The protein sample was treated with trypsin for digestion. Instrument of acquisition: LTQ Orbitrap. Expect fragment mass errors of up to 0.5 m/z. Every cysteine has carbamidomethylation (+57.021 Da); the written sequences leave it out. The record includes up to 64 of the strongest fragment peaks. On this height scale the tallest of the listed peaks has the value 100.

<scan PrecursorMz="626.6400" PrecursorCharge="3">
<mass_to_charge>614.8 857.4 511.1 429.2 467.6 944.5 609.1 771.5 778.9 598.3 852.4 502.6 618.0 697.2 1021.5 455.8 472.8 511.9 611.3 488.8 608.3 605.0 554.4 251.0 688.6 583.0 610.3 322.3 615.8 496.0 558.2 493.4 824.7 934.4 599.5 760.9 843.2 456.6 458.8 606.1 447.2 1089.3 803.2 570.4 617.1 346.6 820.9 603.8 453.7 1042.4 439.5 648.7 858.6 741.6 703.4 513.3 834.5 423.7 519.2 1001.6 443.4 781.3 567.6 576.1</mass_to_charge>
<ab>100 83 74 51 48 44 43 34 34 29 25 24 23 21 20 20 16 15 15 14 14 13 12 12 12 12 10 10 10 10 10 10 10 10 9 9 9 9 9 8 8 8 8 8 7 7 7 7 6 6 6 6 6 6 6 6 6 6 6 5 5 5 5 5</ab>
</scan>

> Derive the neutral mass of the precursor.
By the relation M = (m/z − 1.00728) × 3, M is 1876.898 Da.

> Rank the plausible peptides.
HTAFLSNYSPQFYFR, near certain, 99%

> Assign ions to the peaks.
322.3 [y2] | 857.4 [y6] | 944.5 [y7] | 472.8 [y7++] | 554.4 [y8++] | 611.3 [y9++] | 570.4 [b5] | 771.5 [b7] | 934.4 [b8] | 467.6 [b8++] | 1021.5 [b9] | 511.1 [b9++] | 697.2 [b12++] | 778.9 [b13++] | 852.4 [b14++] | 458.8 [b8-H2O++] | 614.8 [b11-H2O++] | 429.2 [y6++ or a4] | 858.6 [y6 M+1]

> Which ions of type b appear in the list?
b5, b7, b8, b9, b12, b13 and b14.

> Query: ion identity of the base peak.
The ion at m/z 614.8 is b11-H2O++, corresponding to the first 11 residues (HTAFLSNYSPQ), charge 2+ after loss of water.

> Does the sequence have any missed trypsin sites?
No, none.

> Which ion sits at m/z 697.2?
That's b12++ at m/z 697.2, in other words the first 12 residues (HTAFLSNYSPQF), charge 2+.